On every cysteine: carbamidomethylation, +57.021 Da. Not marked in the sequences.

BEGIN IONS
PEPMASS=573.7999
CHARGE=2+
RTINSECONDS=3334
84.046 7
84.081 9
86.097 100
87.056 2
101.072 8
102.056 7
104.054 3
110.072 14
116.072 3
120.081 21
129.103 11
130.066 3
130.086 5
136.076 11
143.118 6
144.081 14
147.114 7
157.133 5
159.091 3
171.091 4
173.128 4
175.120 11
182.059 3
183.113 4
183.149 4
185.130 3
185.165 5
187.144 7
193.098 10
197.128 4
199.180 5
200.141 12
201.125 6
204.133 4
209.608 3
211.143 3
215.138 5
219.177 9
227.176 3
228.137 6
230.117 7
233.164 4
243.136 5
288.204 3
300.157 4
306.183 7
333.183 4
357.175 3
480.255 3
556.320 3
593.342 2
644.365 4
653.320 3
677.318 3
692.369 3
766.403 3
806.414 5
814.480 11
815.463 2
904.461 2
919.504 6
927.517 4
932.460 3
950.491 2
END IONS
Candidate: [Formyl]-TLGGLEMELR (0.55)
Measured neutral mass: 1145.585 Da
Annotated peaks:
ion	m/z
E-18 immonium	84.046
L/I immonium	86.097
a1	102.056
M immonium	104.054
y1	175.120
a2	215.138
internal-LGG	228.137
b2	243.136
y2	288.204
b3	300.157
b4	357.175
y8	904.461

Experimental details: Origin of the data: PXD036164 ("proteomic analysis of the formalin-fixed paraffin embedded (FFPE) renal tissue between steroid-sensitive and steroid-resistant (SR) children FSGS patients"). In terms of species, the sample is from Homo sapiens. Experimental condition: material: kidney biopsy, formalin-fixed paraffin-embedded; clinical group: focal segmental glomerulosclerosis (children). Cleavage enzyme: trypsin. Acquisition: HCD on Q Exactive HF.